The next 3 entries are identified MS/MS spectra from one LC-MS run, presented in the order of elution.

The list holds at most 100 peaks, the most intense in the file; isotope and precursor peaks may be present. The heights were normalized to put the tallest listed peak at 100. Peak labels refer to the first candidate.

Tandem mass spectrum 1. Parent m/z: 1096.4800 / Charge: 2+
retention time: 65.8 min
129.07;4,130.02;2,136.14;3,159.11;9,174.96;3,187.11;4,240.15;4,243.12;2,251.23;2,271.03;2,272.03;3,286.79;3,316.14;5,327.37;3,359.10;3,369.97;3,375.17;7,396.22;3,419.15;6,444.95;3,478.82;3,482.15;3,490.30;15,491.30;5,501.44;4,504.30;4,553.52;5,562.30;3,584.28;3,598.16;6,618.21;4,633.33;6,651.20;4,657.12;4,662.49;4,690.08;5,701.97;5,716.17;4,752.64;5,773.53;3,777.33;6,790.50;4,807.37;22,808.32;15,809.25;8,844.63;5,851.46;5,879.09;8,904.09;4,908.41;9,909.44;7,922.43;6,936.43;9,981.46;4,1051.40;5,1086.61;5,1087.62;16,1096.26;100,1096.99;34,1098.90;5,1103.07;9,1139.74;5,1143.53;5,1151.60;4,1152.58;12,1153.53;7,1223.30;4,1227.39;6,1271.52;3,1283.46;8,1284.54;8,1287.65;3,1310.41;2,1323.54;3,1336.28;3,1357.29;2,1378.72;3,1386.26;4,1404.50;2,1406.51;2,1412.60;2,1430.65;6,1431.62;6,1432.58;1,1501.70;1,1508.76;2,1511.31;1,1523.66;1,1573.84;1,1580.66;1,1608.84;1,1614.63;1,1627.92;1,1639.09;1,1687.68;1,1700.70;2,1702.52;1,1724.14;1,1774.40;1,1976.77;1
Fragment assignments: 419.15 [y3 +PFR], 490.30 [y4 +A], 807.37 [y7 +TTD], 922.43 [y8 +D], 1051.40 [y9 +E], 1152.58 [y10 +T], 1283.46 [y11 +M], 1430.65 [y12 +F], 1687.68 [y14 +EK], 844.63 [y14++], 375.17 [b3 +GMW], 504.30 [b4 +E], 633.33 [b5 +E], 908.41 [b7 +KF], 851.46 [b14++], 1412.60 [y12-H2O], 159.11 [immonium W], 491.30 [y4 13C], 1153.53 [y10 13C], 1284.54 [y11 13C], 1431.62 [y12 13C]
Leading candidate: GMWEEKFMTEDTTDAPFR with an M+1 precursor
Conf.: confident, 99%
Monoisotopic mass: 2189.9398 Da
Protein: Leukocyte elastase inhibitor A (Serpinb1a, Q9D154)
Location: 169-186

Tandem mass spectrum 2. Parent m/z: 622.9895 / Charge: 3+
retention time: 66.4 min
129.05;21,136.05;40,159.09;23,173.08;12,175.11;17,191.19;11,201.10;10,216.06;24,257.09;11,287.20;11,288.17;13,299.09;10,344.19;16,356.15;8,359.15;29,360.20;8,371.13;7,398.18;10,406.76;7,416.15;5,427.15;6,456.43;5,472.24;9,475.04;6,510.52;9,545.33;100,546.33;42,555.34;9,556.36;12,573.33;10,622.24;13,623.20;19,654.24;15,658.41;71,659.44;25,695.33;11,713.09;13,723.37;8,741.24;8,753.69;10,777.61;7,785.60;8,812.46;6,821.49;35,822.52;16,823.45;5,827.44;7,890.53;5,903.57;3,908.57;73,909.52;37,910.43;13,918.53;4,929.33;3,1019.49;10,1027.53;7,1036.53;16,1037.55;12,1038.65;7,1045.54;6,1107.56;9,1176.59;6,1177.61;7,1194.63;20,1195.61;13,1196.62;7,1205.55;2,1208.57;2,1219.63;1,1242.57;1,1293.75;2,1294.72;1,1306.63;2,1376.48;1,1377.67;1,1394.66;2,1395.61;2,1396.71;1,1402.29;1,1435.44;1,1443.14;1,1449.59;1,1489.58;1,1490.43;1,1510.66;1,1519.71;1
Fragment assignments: 175.11 [y1 +R], 288.17 [y2 +L], 359.15 [y3 +A], 545.33 [y4 +W], 658.41 [y5 +I], 821.49 [y6 +Y], 908.57 [y7 +S], 1036.53 [y8 +Q], 1107.56 [y9 +A], 1194.63 [y10 +S], 1293.75 [y11 +V], 1394.66 [y12 +T], 129.05 [b2 +GA], 257.09 [b3 +Q], 344.19 [b4 +S], 472.24 [b5 +Q], 573.33 [b6 +T], 287.20 [b6++], 1045.54 [b11], 1208.57 [b12 +Y], 890.53 [y7-H2O], 1019.49 [y8-NH3], 1176.59 [y10-H2O], 1177.61 [y10-NH3], 555.34 [b6-H2O], 654.24 [b7-H2O], 371.13 [b8-H2O++], 812.46 [b9-H2O], 406.76 [b9-H2O++], 1027.53 [b11-H2O], 136.05 [immonium Y], 159.09 [immonium W], 360.20 [y3 13C], 546.33 [y4 13C], 659.44 [y5 13C], 822.52 [y6 13C], 909.52 [y7 13C], 1037.55 [y8 13C], 1195.61 [y10 13C], 1294.72 [y11 13C]
Leading candidate: GAQSQTVSAQSYIWALR with an M+1 precursor
Conf.: confident, 99%
Monoisotopic mass: 1864.9432 Da
Protein: E3 ubiquitin-protein ligase TRIM31 (Trim31, Q8R0K2)
Location: 416-432

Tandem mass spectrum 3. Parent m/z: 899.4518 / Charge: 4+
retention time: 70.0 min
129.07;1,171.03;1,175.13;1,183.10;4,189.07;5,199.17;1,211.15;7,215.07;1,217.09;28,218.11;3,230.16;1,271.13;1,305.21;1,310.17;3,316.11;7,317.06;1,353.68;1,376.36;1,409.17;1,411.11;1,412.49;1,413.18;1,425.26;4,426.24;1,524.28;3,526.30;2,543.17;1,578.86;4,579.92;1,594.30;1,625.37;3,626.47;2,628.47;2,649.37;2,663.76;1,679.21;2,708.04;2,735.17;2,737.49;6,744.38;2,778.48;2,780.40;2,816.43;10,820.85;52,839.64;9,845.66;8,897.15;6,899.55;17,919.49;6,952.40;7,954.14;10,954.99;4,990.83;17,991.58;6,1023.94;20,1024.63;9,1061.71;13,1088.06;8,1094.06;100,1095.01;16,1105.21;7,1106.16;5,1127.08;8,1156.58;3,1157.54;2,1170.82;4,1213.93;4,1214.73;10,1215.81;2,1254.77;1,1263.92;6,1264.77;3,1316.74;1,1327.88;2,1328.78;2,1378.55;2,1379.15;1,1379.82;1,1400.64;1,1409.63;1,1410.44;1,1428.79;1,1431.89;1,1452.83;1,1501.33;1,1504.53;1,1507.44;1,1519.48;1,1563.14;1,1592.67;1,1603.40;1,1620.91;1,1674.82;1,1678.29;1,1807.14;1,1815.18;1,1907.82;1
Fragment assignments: 649.37 [y7], 778.48 [y8 +E], 1156.58 [y11 +HLK], 578.86 [y11++], 897.15 [y17++], 954.14 [y18++ +N], 1061.71 [y20++ +SQ], 708.04 [y20+++], 1105.21 [y21++ +S], 1170.82 [y22++ +M], 1213.93 [y23++ +S], 1263.92 [y24++ +V], 952.40 [y27+++ +VTK], 990.83 [y28+++ +D], 1023.94 [y29+++ +V], 217.09 [b2 +SE], 316.11 [b3 +V], 625.37 [b6 +PLV], 780.40 [b15++], 1024.63 [b29-H2O+++], 189.07 [a2], 839.64 [y16++ or b8], 626.47 [b6 13C], 1157.54 [y11 13C]
Leading candidate: SEVPLVDVTKVSMSSQNDGFFAVHLKEGSEAASK with an M+1 precursor
Conf.: confident, 98%
Monoisotopic mass: 3592.7719 Da
Protein: Unconventional myosin-Ib (Myo1b, P46735)
Location: 998-1031

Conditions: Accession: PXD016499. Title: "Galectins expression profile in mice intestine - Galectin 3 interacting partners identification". Source organism: Mus musculus. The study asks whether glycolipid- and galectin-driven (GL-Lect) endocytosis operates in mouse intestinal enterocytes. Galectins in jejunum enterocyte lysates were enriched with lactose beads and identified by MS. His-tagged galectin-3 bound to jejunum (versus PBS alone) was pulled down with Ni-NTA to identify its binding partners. Sample conditions: strain: C57BL/6; material: jejunum enterocytes. The peptides result from digestion with trypsin. The fragmentation method was HCD. Fragments were measured at unit resolution, so match them within 0.5 m/z.